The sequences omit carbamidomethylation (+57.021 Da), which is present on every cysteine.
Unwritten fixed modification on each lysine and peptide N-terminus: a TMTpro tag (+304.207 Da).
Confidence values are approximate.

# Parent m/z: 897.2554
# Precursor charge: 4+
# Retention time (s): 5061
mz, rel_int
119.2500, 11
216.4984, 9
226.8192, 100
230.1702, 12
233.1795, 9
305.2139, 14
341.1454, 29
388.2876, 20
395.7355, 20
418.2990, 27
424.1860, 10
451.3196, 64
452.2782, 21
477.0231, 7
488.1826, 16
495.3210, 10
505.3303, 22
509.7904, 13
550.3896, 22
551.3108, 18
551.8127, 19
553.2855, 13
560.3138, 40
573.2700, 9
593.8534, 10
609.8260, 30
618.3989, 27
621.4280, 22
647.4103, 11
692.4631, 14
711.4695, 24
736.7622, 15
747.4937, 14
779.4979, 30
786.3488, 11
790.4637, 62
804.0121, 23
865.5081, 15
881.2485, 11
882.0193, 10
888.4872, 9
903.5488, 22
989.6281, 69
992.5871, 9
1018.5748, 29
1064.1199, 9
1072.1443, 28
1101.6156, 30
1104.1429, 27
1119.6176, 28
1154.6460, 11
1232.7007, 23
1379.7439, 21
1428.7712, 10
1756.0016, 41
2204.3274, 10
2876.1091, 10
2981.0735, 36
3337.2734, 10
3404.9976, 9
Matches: {"LSLGDLDTLM[Oxidation]PQDM[Oxidation]INAKPISAAVK": 0.99}
Monoisotopic mass: 3584.9979 Da; Precursor mass error: -1.5 ppm; Intensity explained: 50%; Precursor neutral mass: 3584.992 Da
Ion assignments:
- 989.6281: y7
- 451.3196: y1
- 790.4637: b5
- 1101.6156: b8-H2O
- 779.4979: y5
- 1018.5748: b7
- 341.1454: internal PQD
- 1119.6176: b8
- 1072.1443: y15-CH4SO 2+
- 1104.1429: y15 2+
- 418.2990: b1
- 711.4695: y8 2+
- 804.0121: y10 2+
- 1232.7007: b9
- 550.3896: y2
- 903.5488: b6
- 621.4280: y3
- 505.3303: b2
- 1379.7439: b10
- 488.1826: internal M[Oxidation]PQD
- 305.2139: tag ion
- 692.4631: y4
- 495.3210: y7 2+

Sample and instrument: Digestion of the proteins employed trypsin. Instrument for these spectra: Orbitrap Fusion Lumos.